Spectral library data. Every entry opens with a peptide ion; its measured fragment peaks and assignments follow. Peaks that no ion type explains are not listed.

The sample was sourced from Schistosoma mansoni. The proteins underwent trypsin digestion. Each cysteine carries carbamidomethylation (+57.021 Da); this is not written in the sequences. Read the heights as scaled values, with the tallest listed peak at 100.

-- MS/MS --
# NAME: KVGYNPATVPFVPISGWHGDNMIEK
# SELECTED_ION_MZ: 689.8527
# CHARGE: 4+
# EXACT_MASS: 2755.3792
pic 197.13 / 4.9 (int. VP)
pic 201.12 / 16.8 (int. TV)
pic 211.14 / 9.3 (b2-NH3)
pic 217.13 / 46.7 (int. PF-CO)
pic 245.13 / 67.4 (int. PF)
pic 252.13 / 14.1 (y4-NH3^2)
pic 258.14 / 13.7 (y2-H2O)
pic 270.14 / 6.3 (int. PAT)
pic 276.16 / 9.3 (y2)
pic 298.18 / 5.3 (int. TVP)
pic 344.20 / 13.7 (int. VPF)
pic 448.26 / 5.2 (b4)
pic 545.27 / 23.0 (b5-NH3)
pic 562.30 / 39.9 (b5)
pic 634.33 / 11.2 (y5)
pic 678.33 / 9.4 (int. PISGWH)
pic 730.39 / 10.2 (b7)
pic 732.38 / 5.4 (y20^3)
pic 806.37 / 28.0 (y7)
pic 813.42 / 37.6 (b8-H2O)
pic 831.43 / 23.6 (b8)
pic 912.49 / 9.0 (b9-H2O)
pic 930.50 / 21.2 (b9)
pic 943.43 / 31.9 (y8)
pic 1186.53 / 12.6 (y10)
pic 1273.56 / 47.8 (y11)
pic 1386.64 / 13.3 (y12)
pic 1465.68 / 5.9 (y13-H2O)
pic 1483.70 / 100.0 (y13)
pic 1582.79 / 7.7 (y14)
Conf.: 99%

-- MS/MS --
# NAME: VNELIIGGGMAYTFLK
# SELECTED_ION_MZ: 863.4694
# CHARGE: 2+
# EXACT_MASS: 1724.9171
pic 120.08 / 52.6 (F immonium)
pic 129.10 / 29.0 (y1-H2O)
pic 130.09 / 13.3 (y1-NH3)
pic 136.08 / 33.8 (Y immonium)
pic 147.11 / 20.1 (y1)
pic 197.09 / 11.9 (b2-NH3)
pic 199.18 / 12.0 (int. LI-CO)
pic 214.12 / 53.0 (b2)
pic 215.14 / 61.8 (int. EL-CO)
pic 216.10 / 10.9 (int. NE-CO)
pic 226.08 / 8.1 (int. NE-H2O)
pic 227.17 / 10.8 (int. LI)
pic 243.13 / 18.1 (int. EL)
pic 244.09 / 38.8 (int. NE)
pic 249.12 / 15.8 (int. TF)
pic 260.20 / 12.3 (y2)
pic 315.17 / 8.7 (a3)
pic 326.13 / 17.9 (b3-NH3)
pic 343.16 / 100.0 (b3)
pic 357.18 / 61.1 (int. NEL)
pic 407.27 / 16.7 (y3)
pic 428.25 / 9.2 (a4)
pic 439.22 / 16.5 (b4-NH3)
pic 456.24 / 36.4 (b4)
pic 470.26 / 17.9 (int. NELI)
pic 508.31 / 25.1 (y4)
pic 671.38 / 20.0 (y5)
pic 987.50 / 17.6 (y9)
pic 1044.52 / 46.9 (y10)
pic 1157.60 / 47.7 (y11)
Conf.: 99%